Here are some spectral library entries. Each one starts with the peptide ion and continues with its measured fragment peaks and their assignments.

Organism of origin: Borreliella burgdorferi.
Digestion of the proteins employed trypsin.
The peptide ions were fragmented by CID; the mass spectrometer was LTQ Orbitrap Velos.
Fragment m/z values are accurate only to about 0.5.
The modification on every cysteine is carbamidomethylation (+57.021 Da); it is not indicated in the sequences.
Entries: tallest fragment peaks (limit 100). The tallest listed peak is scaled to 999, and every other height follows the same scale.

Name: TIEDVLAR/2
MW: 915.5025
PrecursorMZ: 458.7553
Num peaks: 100
175.10 20 y1
187.15 230 a2
201.14 15
202.10 24
214.37 15
215.15 153 b2
216.15 49
244.16 16
245.18 20
246.23 48 y2
249.17 17
251.12 41
258.23 26
298.31 15
302.26 16
316.34 42
317.31 15
323.23 18
326.28 17
327.24 19
328.26 22
337.46 16
338.33 69
339.25 23
340.34 18
344.28 36 b3
345.31 17
347.24 17
351.62 17
355.27 15
357.31 16
358.32 56
359.32 67 y3
360.35 22 y3 M+1
368.26 18
369.21 32
371.27 16
373.29 16
377.24 33
378.32 18
382.35 26
384.31 18
385.33 21
386.23 15
387.32 27
392.31 22
393.28 15
395.23 18
396.38 42
397.36 28
398.33 36
399.29 32
400.30 36
401.29 21
404.35 18
405.30 19
408.49 20
411.21 20
412.27 61
413.28 43
414.34 44
415.28 45
420.56 17
422.23 121
423.27 100
424.23 19
428.19 30
429.18 26
430.20 24
435.08 23
436.05 15
437.05 21
438.35 54
439.67 107
440.34 617
441.30 425
442.38 50
443.51 27
444.42 95
445.84 26
446.98 32
447.94 23
449.15 78
449.93 184 precursor-18(2+)
452.36 63
453.38 21
539.20 22
540.22 29 b5-18
558.16 35
573.32 103 y5
574.38 15 y5 M+1
653.33 20 b6-18
671.33 29 b6
687.23 18
702.37 999 y6
703.39 153 y6 M+1
782.27 53
783.27 21
844.46 51
845.47 24
Chance of being right: 0.90

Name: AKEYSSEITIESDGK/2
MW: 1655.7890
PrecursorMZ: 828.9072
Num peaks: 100
517.22 54 y5-18
526.82 87
535.24 65 y5
544.04 120
545.02 140
545.94 60
554.88 56
566.36 65
570.69 62
584.22 54
605.33 67
615.35 70
618.23 80
653.03 58
663.19 86
664.48 65
682.46 75
686.40 92
690.59 81
705.79 142
707.55 53
709.11 138
709.94 79
711.65 85
719.57 115
720.62 71
724.14 58
727.30 86
729.67 105
730.97 108
735.15 78
736.33 62
740.70 76
742.42 55
745.43 104
746.31 71
747.36 56
749.46 177 y7
750.66 106
752.99 85
754.58 115
755.43 65
756.29 79
762.04 78
765.25 86
767.12 90
768.02 59
774.37 248
776.04 160
779.47 150
780.68 110
783.21 72
784.28 125
785.46 256
786.63 57
788.65 134
789.67 68
791.42 364
792.55 311
793.29 286
794.37 70
795.15 81 b7
797.88 105
798.90 55
800.28 70
801.57 142
802.62 154
805.62 60
806.41 314
807.59 238
808.47 160
809.39 84
810.53 739
811.37 997
812.51 137
815.00 75
816.68 89
819.23 656
820.04 999 precursor-18(2+)
821.00 212
862.50 143 y8
881.18 85
889.14 54
948.45 53
992.65 72
1008.14 62
1009.46 59 b9
1060.46 57 y10-18
1078.59 76 y10
1104.61 54 b10-18
1114.43 75
1122.58 75 b10
1165.46 108 y11
1166.23 66
1185.56 54
1252.68 69
1328.44 187 y12
1329.67 130
1457.59 213 y13
1458.85 200
Chance of being right: 0.90

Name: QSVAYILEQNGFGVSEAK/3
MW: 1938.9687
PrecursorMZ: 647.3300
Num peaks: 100
347.33 113 y3
369.33 70
388.32 65
403.28 68
434.31 811 y4
435.35 122 y4 M+1
452.93 177
484.45 102
485.37 354
486.36 85
510.08 108
516.35 98 y5-17
517.16 80
518.86 255 y10(2+)
531.31 184 b5-18
532.29 197 b5-17
533.31 122 y5
534.34 87
540.51 70
549.28 131 b5
565.00 102 b10-18(2+)
573.71 176
574.53 221
575.30 100
583.40 244 y11(2+)
588.28 68
589.40 102
590.40 529 y6
591.41 161 y6 M+1
593.55 134
594.57 73
601.48 86
602.58 309 b11(2+)
603.44 73
611.31 163
612.36 108
617.20 72
622.70 76
626.27 93
627.38 88
628.79 154
629.45 653
630.43 495
631.52 271
632.40 76
635.35 406
635.98 999
637.74 143
638.64 291
639.84 400 y12(2+)
640.51 244
661.21 74
662.31 616 b6
663.45 152 b6 M+1
667.14 95
675.69 130
676.53 145
687.78 155
695.86 69
696.62 201 y13(2+)
704.29 160 b13(2+)
705.09 124
731.73 65
737.52 185 y7
738.50 65 y7 M+1
739.72 84
740.42 74
744.77 142
745.61 289
753.85 823 b14(2+)
754.59 671
757.51 98 b7-18
758.43 131 b7-17
769.21 66
775.57 224 b7
776.53 82 b7 M+1
777.81 73
778.53 65
788.67 92
794.42 419 y8
795.48 142 y8 M+1
797.64 173 b15(2+)
813.68 65 y15(2+)
852.81 84
853.70 119
862.02 87 b16(2+)
887.72 65
888.72 64
889.58 64
891.61 65
897.67 187 b17(2+) or y17-18(2+)
904.48 138 b8
908.44 227 y9
909.47 109 y9 M+1
1019.52 110
1020.57 65
1032.47 76 b9
1036.44 166
1037.55 66
1148.52 63 y11-17
Chance of being right: 0.99

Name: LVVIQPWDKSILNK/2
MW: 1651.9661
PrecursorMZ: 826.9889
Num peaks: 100
312.32 96 b3
341.32 40
374.33 33 y3
397.32 41 a4
425.41 53 b4
454.44 29
527.30 34
550.99 65
553.39 57 b5
574.39 64 y5
583.26 66
606.14 130
607.00 76
671.59 171 y11(2+)
672.48 28
702.50 188 y6
703.50 78 y6 M+1
712.78 53
713.96 30
721.11 324 y12(2+)
722.14 84
727.18 219
728.26 35
729.43 30
745.70 40
752.55 31
753.72 53
754.71 33
764.11 28
774.07 29
776.79 30
778.67 43
782.67 37
783.55 48
788.68 29
789.89 28
791.59 88
794.09 53
795.08 38
796.20 56
797.20 52
798.27 31
800.16 64
800.97 65
801.99 30
802.80 35
804.77 116
805.72 63
807.23 59
808.60 164 a7
809.53 274
810.49 87
811.70 51
812.71 56
813.65 29
814.50 44
815.62 119
817.20 115
818.24 396 precursor-18(2+)
819.15 174
840.51 52
841.51 40
951.55 67 b8
952.57 42 b8 M+1
954.52 35
955.60 55
956.83 28
1002.82 32
1003.61 38 y8
1005.25 51
1081.72 30
1082.65 66 y9-18
1083.62 113 y9-17
1084.58 60 y9-17 M+1
1089.90 43
1090.74 40
1100.55 999 y9
1101.63 576 y9 M+1
1102.63 142
1166.85 34 b10
1194.67 28
1210.87 53
1211.70 168 y10-17
1212.67 122 y10-17 M+1
1213.71 34
1228.64 99 y10
1229.66 75 y10 M+1
1261.76 47 b11-18
1262.74 39
1279.79 112 b11
1280.73 67 b11 M+1
1281.73 28
1341.76 85 y11
1342.80 62 y11 M+1
1392.75 115 b12
1393.85 59 b12 M+1
1394.84 30
1440.79 35 y12
1506.91 34 b13
1507.92 44
Chance of being right: 0.99